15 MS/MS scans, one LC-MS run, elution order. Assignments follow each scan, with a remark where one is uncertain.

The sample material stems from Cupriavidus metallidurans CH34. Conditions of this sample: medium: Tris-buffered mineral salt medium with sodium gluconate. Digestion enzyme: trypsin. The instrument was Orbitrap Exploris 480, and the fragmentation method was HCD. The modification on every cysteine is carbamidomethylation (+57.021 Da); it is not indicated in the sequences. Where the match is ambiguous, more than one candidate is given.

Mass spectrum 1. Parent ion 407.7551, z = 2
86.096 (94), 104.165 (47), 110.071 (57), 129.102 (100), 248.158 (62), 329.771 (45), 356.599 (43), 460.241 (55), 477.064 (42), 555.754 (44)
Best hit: KLIPDTK
Confidence in the match: 0.60
Peak labels:
  86.10 Imm-L/I
  129.10 y1-H2O
  248.16 y2
  460.24 y4

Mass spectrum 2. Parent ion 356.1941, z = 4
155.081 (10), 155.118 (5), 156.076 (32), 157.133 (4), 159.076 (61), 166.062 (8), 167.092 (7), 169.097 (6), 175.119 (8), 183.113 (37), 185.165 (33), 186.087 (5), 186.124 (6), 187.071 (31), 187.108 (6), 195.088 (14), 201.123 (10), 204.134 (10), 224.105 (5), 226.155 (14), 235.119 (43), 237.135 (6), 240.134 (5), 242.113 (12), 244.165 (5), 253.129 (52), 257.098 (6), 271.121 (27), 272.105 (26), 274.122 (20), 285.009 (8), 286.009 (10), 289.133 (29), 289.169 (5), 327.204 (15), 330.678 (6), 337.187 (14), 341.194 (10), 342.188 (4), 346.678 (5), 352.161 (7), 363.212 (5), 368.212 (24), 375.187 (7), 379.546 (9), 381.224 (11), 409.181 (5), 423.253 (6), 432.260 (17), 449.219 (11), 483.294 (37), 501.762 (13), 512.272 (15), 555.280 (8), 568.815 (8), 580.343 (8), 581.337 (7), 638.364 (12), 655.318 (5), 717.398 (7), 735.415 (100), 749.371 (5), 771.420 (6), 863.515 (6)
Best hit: no reliable match

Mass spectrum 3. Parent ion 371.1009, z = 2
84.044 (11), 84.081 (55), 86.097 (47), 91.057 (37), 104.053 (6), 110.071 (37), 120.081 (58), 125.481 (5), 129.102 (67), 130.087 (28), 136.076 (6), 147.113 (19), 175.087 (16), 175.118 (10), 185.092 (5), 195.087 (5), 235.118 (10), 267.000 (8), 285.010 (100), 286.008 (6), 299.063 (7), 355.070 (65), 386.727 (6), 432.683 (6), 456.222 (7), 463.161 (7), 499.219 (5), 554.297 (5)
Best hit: unassigned

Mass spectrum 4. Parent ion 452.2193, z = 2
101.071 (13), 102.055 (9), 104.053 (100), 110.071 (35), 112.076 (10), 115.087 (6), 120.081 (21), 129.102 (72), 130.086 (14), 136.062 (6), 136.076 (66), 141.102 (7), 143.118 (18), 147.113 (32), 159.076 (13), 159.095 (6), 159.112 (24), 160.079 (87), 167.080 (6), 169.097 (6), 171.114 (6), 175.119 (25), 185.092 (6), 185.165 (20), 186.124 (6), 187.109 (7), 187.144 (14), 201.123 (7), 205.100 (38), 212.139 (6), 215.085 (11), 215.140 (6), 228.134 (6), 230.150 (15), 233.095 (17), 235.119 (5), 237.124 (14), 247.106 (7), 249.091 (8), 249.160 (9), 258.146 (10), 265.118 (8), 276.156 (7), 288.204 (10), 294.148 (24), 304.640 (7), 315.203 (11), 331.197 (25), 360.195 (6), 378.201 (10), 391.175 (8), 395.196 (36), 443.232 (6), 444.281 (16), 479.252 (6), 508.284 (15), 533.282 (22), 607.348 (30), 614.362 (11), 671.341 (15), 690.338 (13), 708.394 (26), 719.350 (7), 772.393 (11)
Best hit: MTYLTM(ox)K
Confidence in the match: 0.95
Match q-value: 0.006
Taxon: Cupriavidus metallidurans
Peak labels:
  104.05 Imm-M
  129.10 y1-H2O
  130.09 y1-NH3
  136.08 Imm-Y
  147.11 y1
  205.10 a2
  215.09 b2-H2O
  230.15 y2-CH4SO
  233.10 b2
  294.15 y2
  331.20 y3-CH4SO
  378.20 internal TYL
  395.20 y3
  444.28 y4-CH4SO
  479.25 internal TYLT
  508.28 y4
  607.35 y5-CH4SO
  671.34 y5
  708.39 y6-CH4SO
  772.39 y6

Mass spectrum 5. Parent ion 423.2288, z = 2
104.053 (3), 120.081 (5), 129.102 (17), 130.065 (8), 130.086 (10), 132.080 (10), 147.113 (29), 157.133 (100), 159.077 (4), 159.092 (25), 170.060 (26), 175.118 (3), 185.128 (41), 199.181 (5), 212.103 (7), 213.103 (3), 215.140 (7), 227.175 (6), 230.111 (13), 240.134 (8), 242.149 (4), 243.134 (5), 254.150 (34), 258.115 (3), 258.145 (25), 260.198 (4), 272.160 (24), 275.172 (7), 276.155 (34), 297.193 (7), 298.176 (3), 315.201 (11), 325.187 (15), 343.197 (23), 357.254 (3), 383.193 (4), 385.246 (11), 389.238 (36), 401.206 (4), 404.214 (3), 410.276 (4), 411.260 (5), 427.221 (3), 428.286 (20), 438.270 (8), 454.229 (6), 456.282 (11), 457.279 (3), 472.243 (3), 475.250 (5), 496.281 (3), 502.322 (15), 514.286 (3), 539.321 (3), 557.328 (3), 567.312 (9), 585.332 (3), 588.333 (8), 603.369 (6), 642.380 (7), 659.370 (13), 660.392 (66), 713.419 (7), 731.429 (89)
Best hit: WALAEGAK
Confidence in the match: 0.90
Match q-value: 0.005
Taxon: Cupriavidus metallidurans
Peak labels:
  129.10 y1-H2O
  130.09 y1-NH3
  147.11 y1
  159.09 Imm-W
  258.15 y3-NH3
  275.17 y3
  404.21 y4
  475.25 y5
  588.33 y6
  659.37 y7
Probably co-isolated: IAGTLLEK, 2+, precursor 422.76. Ions: b2 185.13, b3 242.15, y2 276.16, b4 343.20, y3 389.24, b5 456.28, y4 502.32, y5 603.37, y6 660.39, y7 731.43

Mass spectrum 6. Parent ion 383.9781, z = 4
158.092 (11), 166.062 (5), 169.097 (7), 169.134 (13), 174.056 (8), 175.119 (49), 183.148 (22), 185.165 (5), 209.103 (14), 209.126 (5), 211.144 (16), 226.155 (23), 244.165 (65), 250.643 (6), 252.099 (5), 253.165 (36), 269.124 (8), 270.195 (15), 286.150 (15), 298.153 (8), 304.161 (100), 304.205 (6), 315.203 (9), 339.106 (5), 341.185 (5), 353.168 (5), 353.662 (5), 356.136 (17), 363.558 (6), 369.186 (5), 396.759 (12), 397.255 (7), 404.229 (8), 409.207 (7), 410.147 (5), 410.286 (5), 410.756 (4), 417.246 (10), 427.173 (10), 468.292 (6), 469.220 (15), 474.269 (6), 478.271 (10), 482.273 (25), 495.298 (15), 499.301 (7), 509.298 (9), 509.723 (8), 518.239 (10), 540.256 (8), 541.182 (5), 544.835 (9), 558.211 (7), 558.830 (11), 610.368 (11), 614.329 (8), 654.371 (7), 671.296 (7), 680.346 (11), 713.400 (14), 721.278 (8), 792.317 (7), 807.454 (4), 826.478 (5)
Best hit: unknown

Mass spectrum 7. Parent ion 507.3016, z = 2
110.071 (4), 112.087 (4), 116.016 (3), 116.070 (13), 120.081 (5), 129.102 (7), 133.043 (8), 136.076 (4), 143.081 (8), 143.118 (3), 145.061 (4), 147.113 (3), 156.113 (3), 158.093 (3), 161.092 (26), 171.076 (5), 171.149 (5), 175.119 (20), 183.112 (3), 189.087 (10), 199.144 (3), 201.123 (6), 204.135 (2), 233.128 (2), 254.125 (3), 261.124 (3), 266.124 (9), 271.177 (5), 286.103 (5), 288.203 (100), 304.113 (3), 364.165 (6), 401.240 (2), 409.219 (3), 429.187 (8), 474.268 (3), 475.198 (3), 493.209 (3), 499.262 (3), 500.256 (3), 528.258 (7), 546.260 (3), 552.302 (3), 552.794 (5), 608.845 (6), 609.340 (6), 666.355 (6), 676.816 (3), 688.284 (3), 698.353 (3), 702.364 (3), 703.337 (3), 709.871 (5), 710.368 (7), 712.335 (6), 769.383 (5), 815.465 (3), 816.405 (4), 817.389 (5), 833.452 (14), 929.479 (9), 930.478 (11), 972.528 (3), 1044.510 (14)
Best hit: RINDARLR
Confidence in the match: 0.25
Peak labels:
  112.09 Imm-R-NH3
  158.09 y1-NH3
  175.12 y1
  271.18 y2-NH3
  288.20 y2
  499.26 b4

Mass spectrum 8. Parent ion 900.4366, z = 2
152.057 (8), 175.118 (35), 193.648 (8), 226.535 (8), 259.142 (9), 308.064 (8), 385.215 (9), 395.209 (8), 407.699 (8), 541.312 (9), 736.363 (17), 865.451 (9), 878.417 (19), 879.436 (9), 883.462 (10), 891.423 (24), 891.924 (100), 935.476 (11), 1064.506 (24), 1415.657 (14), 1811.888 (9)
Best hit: RVEFGQFAESGTGSATR
Confidence in the match: 0.85
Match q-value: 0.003
Taxon: Cupriavidus metallidurans
Peak labels:
  175.12 y1
  259.14 y2-NH3
  385.22 b3
  736.36 y8
  891.42 precursor-H2O(2+)
  891.92 precursor-NH3(2+)
  935.48 b8
  1064.51 b9
  1415.66 y14

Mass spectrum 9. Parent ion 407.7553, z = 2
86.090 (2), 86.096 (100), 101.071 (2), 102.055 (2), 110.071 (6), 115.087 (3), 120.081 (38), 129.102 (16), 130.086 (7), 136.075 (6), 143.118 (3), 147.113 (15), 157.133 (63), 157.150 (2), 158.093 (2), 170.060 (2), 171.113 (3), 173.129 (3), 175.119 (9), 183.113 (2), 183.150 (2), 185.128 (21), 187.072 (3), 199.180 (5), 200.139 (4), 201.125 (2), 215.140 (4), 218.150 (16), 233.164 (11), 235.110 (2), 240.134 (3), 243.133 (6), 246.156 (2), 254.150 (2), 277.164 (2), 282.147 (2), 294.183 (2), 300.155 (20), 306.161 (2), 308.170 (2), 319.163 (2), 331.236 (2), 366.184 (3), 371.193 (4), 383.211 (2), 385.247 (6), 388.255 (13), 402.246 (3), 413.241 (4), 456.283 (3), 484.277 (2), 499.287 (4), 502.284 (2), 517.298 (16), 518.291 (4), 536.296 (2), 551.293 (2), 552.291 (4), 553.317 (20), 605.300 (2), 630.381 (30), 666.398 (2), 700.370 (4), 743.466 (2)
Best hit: ALLEGLAK
Confidence in the match: 0.99
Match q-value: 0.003
Taxon: Cupriavidus metallidurans
Peak labels:
  86.10 Imm-L/I
  102.06 Imm-E
  129.10 y1-H2O
  130.09 y1-NH3
  143.12 internal GL-CO
  147.11 y1
  157.13 a2
  171.11 internal GL
  185.13 b2
  187.07 internal EG
  200.14 y2-H2O
  201.13 y2-NH3
  215.14 internal LE-CO
  218.15 y2
  243.13 internal LE
  282.15 internal LEG-H2O
  300.16 internal LEG
  331.24 y3
  371.19 internal EGLA
  388.26 y4
  413.24 internal LLEG
  456.28 a5
  484.28 b5
  499.29 y5-H2O
  517.30 y5
  630.38 y6
  743.47 y7

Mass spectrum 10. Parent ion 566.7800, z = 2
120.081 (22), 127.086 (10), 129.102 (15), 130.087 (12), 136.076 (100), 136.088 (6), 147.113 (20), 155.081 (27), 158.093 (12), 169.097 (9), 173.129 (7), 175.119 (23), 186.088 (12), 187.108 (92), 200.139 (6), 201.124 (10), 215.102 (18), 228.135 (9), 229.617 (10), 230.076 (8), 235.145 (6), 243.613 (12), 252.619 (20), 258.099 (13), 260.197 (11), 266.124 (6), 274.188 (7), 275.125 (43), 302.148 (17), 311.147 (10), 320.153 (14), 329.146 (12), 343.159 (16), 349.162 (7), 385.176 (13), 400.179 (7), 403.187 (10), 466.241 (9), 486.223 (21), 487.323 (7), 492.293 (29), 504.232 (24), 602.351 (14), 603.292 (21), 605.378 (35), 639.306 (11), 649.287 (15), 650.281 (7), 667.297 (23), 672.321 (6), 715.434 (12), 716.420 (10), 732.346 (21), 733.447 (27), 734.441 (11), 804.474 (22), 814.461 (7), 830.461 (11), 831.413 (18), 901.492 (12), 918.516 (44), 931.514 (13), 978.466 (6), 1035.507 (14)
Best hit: not identified
Some peaks fit a peptide that may have been co-isolated: DVNAQIFAVR, 2+, precursor 566.81. Ions: y1 175.12, b2 215.10, y2 274.19, b3 329.15, y4 492.29, y5 605.38, y7 804.47, y8 918.52

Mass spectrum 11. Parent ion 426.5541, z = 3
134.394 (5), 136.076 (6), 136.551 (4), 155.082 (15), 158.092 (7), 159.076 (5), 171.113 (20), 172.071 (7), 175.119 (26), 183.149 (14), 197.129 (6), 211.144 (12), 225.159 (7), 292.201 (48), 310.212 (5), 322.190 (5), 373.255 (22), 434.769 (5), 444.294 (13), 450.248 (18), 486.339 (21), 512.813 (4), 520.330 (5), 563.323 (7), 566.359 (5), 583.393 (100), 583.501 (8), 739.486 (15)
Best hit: GNVDESLIQFR
Confidence in the match: 0.90
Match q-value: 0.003
Taxon: Cupriavidus metallidurans
Peak labels:
  158.09 y1-NH3
  172.07 b2
  175.12 y1
  322.19 y2
  450.25 y3
  563.32 y4

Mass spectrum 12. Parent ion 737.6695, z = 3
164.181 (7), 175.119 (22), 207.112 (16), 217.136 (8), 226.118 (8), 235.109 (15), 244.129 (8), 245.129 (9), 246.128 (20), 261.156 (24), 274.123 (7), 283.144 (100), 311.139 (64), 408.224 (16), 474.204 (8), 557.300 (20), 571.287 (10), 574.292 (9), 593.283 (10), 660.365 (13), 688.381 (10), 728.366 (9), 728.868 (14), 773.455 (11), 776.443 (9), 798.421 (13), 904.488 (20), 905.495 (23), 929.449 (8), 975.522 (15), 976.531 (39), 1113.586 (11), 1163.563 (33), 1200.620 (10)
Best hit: YFYASSGSGGAPHMAGVYFNK
Confidence in the match: 0.90
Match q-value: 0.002
Taxon: Cupriavidus metallidurans
Peak labels:
  207.11 internal YA-CO
  226.12 internal GAP
  235.11 internal YA
  244.13 y2-NH3
  261.16 y2
  283.14 a2
  311.14 b2
  408.22 y3
  474.20 b3
  571.29 y4
  593.28 internal PHMAGV
  798.42 y7
  929.45 y8
  1163.56 y10

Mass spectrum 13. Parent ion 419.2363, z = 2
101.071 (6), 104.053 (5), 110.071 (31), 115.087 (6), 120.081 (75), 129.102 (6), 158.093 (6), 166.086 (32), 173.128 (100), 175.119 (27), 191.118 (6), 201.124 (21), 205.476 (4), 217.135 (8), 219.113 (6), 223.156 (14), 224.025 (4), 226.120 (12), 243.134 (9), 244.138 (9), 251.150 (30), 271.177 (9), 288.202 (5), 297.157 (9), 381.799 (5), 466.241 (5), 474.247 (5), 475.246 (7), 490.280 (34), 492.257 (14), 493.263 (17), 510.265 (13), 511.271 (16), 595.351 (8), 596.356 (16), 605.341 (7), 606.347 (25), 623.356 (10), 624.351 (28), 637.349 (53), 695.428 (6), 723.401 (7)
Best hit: SLFAMIR
Confidence in the match: 0.55
Peak labels:
  104.05 Imm-M
  120.08 Imm-F
  158.09 y1-NH3
  173.13 a2
  175.12 y1
  191.12 internal FA-CO
  201.12 b2
  219.11 internal FA
  271.18 y2-NH3
  288.20 y2
  490.28 y4
  637.35 y5

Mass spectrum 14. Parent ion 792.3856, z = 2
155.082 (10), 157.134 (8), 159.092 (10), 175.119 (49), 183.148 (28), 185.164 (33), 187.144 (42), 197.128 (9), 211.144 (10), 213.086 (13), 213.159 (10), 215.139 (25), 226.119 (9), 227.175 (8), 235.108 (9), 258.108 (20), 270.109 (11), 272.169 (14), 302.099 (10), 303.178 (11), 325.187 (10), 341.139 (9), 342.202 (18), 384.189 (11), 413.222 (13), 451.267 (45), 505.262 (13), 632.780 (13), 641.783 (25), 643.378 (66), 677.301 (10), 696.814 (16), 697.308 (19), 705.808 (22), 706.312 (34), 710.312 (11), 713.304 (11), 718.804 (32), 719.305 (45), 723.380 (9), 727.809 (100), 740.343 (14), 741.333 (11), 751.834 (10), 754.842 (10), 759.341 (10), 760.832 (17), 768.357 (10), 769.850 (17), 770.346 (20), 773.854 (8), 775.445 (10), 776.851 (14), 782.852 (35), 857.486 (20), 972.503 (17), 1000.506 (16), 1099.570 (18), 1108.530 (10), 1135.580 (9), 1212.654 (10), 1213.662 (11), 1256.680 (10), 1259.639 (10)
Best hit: YGLDYDSLSALNPR
Confidence in the match: 0.55
Peak labels:
  175.12 y1
  272.17 y2
  857.49 y8
  972.50 y9
  1135.58 y10

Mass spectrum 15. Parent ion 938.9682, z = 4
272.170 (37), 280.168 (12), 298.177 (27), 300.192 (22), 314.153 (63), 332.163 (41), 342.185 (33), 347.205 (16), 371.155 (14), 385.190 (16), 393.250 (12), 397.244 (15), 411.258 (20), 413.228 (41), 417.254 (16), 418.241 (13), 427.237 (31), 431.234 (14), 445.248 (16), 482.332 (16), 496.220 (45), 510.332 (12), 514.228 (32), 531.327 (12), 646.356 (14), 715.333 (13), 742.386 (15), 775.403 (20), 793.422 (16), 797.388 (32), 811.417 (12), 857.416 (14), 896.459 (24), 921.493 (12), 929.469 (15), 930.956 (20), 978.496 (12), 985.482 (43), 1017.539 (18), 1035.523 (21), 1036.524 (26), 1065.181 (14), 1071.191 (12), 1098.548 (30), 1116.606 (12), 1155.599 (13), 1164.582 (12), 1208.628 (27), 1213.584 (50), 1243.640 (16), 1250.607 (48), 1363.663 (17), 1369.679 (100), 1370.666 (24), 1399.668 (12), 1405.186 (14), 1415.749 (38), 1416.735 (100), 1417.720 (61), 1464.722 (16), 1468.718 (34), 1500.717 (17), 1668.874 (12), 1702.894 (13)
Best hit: MLSIVPLM(ox)AGGGM(ox)YETGAGGSAPKHVAQLVEENHLR
Confidence in the match: 0.60
Peak labels:
  314.15 b3-H2O
  332.16 b3
  417.25 a4
  427.24 b4-H2O
  445.25 b4
  797.39 y6
  896.46 y7
  1208.63 y10
  1363.66 b28-H2O(2+)